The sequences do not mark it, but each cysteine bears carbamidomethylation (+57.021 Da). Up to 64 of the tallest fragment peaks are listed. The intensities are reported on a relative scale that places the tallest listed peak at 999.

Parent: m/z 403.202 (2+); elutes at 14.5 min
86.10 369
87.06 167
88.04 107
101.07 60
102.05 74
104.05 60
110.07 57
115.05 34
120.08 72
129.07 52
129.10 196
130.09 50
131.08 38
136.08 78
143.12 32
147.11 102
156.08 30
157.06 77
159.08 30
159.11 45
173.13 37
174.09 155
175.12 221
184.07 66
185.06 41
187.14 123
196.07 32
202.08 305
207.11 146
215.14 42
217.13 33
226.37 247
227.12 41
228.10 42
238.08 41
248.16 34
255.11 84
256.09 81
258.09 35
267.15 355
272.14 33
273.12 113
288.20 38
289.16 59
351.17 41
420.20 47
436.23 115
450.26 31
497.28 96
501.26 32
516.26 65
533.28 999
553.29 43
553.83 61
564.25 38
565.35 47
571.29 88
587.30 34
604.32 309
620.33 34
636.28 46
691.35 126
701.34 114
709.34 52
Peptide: NSAPFNR, near certain
PTMs: none | Monoisotopic mass: 804.3879 Da | Share of listed intensity explained: 53% | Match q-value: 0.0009 | Source protein: Isoform 5 of Synaptotagmin-like protein 2 (SYTL2, Q9HCH5-7) | Protein positions: 44-50 | Neutral mass: 804.389 Da | Order taken from the database: none
Ions assigned: 87.06 [a1], 120.08 [imm(F)], 131.08 [int SA-CO], 159.08 [int SA], 174.09 [a2], 175.12 [y1], 184.07 [b2-H2O], 185.06 [b2-NH3], 202.08 [b2], 255.11 [b3-H2O], 256.09 [b3-NH3], 267.15 [y4++], 272.14 [y2-NH3], 273.12 [b3], 289.16 [y2], 436.23 [y3], 516.26 [y4-NH3], 533.28 [y4], 587.30 [y5-NH3], 604.32 [y5], 691.35 [y6]

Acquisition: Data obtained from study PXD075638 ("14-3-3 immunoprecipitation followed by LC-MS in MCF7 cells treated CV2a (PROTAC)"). Species sampled: Homo sapiens. Pan-14-3-3 antibody immunoprecipitation from 1 mg lysate on protein A/G magnetic beads, on-bead trypsin digestion, C18 desalting; nanoLC C18 50 cm, 68 min gradient, Orbitrap Exploris 480, DDA HCD positive mode. The sample: strain: MCF7; material: cells; extract: pan-14-3-3 immunoprecipitation. Proteins were proteolysed with trypsin. Data were collected with HCD fragmentation on Orbitrap Exploris 480.